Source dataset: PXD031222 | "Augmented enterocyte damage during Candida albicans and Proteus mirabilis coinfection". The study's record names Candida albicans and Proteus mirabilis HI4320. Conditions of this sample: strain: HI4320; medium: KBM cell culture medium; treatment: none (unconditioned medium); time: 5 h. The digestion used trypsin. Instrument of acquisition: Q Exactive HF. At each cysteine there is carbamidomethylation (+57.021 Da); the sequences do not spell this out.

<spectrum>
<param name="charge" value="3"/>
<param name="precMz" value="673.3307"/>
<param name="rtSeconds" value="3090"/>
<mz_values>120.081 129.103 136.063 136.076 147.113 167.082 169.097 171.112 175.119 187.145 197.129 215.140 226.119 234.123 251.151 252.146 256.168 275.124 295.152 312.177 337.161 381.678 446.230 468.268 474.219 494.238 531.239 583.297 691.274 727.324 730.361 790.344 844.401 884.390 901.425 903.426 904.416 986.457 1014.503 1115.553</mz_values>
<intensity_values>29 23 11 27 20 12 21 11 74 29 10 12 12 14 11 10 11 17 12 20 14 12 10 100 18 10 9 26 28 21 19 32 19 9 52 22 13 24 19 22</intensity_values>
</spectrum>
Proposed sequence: AQHHGCVLTIGNFDGVHR
Match probability: 99%
Theoretical neutral mass: 2016.9701 Da | Precursor mass error: +0.1 ppm | Bonds covered: 14 of 17 | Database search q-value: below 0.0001 | Source protein: Riboflavin biosynthesis protein (ribF, B4F2T4) | Measured neutral mass: 2016.970 Da
Fragment ions: 120.08 is imm F; 171.11 is internal IG; 175.12 is y1; 187.15 is internal LT-CO; 197.13 is internal LT-H2O; 215.14 is internal LT; 275.12 is internal HH; 295.15 is y2-NH3; 312.18 is y2; 337.16 is b3; 468.27 is y4; 474.22 is b4; 531.24 is b5; 583.30 is y5; 691.27 is b6; 730.36 is y6; 790.34 is b7; 844.40 is y7; 884.39 is y8-NH3; 901.43 is y8; 903.43 is b8; 986.46 is b9-H2O; 1014.50 is y9; 1115.55 is y10